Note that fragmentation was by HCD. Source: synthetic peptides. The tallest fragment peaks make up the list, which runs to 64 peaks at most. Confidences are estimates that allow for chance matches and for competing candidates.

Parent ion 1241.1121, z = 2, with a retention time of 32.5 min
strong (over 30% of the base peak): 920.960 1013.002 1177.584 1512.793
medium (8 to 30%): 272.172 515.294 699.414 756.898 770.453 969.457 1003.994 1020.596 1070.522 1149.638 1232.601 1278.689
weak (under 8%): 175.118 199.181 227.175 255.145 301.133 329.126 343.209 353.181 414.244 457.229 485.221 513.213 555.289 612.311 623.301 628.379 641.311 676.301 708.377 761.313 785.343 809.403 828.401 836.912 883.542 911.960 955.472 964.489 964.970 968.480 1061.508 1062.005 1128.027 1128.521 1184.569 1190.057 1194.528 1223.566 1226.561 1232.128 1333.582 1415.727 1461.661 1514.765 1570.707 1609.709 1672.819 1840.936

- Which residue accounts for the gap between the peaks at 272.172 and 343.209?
  The interval measures 71.037 and matches alanine (A), residue mass 71.037.

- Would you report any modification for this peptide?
  Yes, it has carbamidomethylation on C9.

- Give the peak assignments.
  175.118: y1 | 272.172: y2 | 343.209: y3 | 414.244: y4 | 515.294: y5 | 628.379: y6 | 699.414: y7 | 770.453: y8 | 883.542: y9 | 1020.596: y10 | 1149.638: y11 | 1278.689: y12 | 1415.727: y13 | 708.377: y13++ | 1512.793: y14 | 756.898: y14++ | 1672.819: y15 | 836.912: y15++ | 1840.936: y17 | 920.960: y17++ | 964.489: y18++ | 1013.002: y19++ | 1070.522: y20++ | 1128.027: y21++ | 1184.569: y22++ | 227.175: b2 | 457.229: b4 | 641.311: b6 | 809.403: b8 | 255.145: y2-NH3 | 828.401: y15-NH3++ | 911.960: y17-H2O++ | 955.472: y18-H2O++ | 1003.994: y19-H2O++ | 1061.508: y20-H2O++ | 1062.005: y20-NH3++ | 623.301: b6-H2O | 199.181: a2 | 1232.601: precursor-NH3++ | 329.126: PAC[+57.0215] internal | 353.181: PSPA internal | 513.213: PSPAC[+57.0215] internal | 1128.521: y21++ M+1

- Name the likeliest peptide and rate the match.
  ILDDPSPAC[+57.0215]PHEEHLAALTAAPR
Probability: 99%

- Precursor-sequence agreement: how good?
  Error in ppm: -0.9 (calculated m/z 1241.1132).

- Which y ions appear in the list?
  y1, y2, y3, y4, y5, y6, y7, y8, y9, y10, y11, y12, y13, y14, y15, y17, y18, y19, y20, y21 and y22.